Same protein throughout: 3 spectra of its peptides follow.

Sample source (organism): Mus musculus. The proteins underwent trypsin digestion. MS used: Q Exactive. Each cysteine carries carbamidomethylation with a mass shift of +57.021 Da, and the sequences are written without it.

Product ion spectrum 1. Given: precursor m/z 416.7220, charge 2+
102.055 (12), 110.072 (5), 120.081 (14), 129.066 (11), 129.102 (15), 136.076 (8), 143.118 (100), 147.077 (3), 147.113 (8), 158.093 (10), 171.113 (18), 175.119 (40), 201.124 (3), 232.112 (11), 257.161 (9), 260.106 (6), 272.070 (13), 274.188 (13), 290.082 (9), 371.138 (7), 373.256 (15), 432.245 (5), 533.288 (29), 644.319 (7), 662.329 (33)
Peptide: GLECVVR, probability 0.99
Annotation: 102.055 E immonium, 143.118 a2, 158.093 y1-17, 171.113 b2, 175.119 y1, 232.112 int CV-28, 257.161 y2-17, 260.106 int CV, 272.070 int EC-18, 274.188 y2, 290.082 int EC, 373.256 y3, 533.288 y4, 644.319 y5-18, 662.329 y5

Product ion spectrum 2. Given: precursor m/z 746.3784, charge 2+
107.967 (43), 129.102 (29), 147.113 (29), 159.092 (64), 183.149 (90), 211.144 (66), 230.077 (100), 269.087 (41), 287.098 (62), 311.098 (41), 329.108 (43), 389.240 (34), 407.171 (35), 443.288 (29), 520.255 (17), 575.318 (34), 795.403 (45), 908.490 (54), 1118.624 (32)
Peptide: DNGSPILGYWLEK, probability 0.99
Annotation: 129.102 y1-18, 147.113 y1, 159.092 W immonium, 183.149 int PI-28, 211.144 int PI, 230.077 b2, 269.087 b3-18, 287.098 b3, 389.240 y3, 407.171 int GYW, 520.255 int LGYW, 575.318 y4, 795.403 y6, 908.490 y7, 1118.624 y9

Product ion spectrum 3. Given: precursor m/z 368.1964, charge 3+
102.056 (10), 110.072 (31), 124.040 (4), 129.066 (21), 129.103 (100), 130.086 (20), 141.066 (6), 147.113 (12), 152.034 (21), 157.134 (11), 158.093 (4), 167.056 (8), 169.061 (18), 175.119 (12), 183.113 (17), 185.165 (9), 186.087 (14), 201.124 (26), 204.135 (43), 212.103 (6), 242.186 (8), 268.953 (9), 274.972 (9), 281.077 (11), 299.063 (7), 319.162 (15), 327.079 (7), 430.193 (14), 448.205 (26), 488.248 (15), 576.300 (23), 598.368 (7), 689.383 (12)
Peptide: GQEVIKEDGK, probability 0.99
Annotation: 102.056 E immonium, 129.103 y1-18, 130.086 y1-17, 147.113 y1, 158.093 a2, 169.061 b2-17, 186.087 b2, 204.135 y2, 319.162 y3, 430.193 y4-18, 448.205 y4, 576.300 y5, 689.383 y6

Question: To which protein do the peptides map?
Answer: Titin (Ttn, A2ASS6).